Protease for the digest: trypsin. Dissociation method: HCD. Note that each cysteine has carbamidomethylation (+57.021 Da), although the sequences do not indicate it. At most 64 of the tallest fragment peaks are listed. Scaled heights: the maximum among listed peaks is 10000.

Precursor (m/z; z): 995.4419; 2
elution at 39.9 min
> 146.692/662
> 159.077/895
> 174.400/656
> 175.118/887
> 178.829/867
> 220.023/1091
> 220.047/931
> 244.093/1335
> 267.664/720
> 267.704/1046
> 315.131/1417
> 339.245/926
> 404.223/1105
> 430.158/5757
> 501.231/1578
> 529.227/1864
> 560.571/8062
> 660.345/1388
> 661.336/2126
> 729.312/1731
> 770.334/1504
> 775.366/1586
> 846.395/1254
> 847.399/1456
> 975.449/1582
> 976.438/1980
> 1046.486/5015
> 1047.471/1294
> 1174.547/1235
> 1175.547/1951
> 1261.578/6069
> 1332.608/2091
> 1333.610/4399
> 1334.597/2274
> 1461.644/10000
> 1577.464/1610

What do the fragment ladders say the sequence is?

The 2+ precursor ion, m/z 995.4419, has neutral mass 1988.869 Da.

y series, C-terminal end first, starting from the mass of water plus a proton (19.018):
y1 175.118: +156.100 = R
y3 404.223: +229.105 = a mass that would fit Q + T
y5 660.345: +256.122 = tentatively Q + Q
y6 775.366: +115.021 = D
y7 846.395: +71.029 = A
y8 975.449: +129.054 = E
y9 1046.486: +71.037 = A
y10 1174.547: +128.061 = Q
y11 1261.578: +87.031 = S
y12 1332.608: +71.030 = A
y13 1461.644: +129.036 = tentatively E
Difference between MH+ and the last y ion: 528.23 = a gap that this step does not resolve

b-ion series, N-terminus onward, starting at 1.007 (a proton):
b? 315.131: +314.124 = a mass that would fit Q + W
b? 430.158: +115.027 = D
b? 529.227: +99.069 = V
b? 729.312: +200.085 = a mass that would fit A + E

Together the steps give [314.124 Da]DV[129.036 Da]ASQAEAD[256.122 Da][229.105 Da]R, with each open stretch written as its mass.

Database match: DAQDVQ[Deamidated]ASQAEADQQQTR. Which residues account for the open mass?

- DAQ: calculated 314.123, observed 314.124
- Q[Deamidated]: calculated 129.043, observed 129.036
- QQ: calculated 256.117, observed 256.122
- QT: calculated 229.106, observed 229.105
Total: 1988.867 Da calculated, 1988.869 Da from the precursor.

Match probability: 99%
Interpreted peaks: 175.118 (y1), 404.223 (y3), 660.345 (y5), 775.366 (y6), 846.395 (y7), 975.449 (y8), 1046.486 (y9), 1174.547 (y10), 1261.578 (y11), 1332.608 (y12), 1461.644 (y13), 315.131 (b3), 430.158 (b4), 529.227 (b5), 729.312 (b7), 159.077 (a2), 501.231 (a5), 244.093 (int. QD)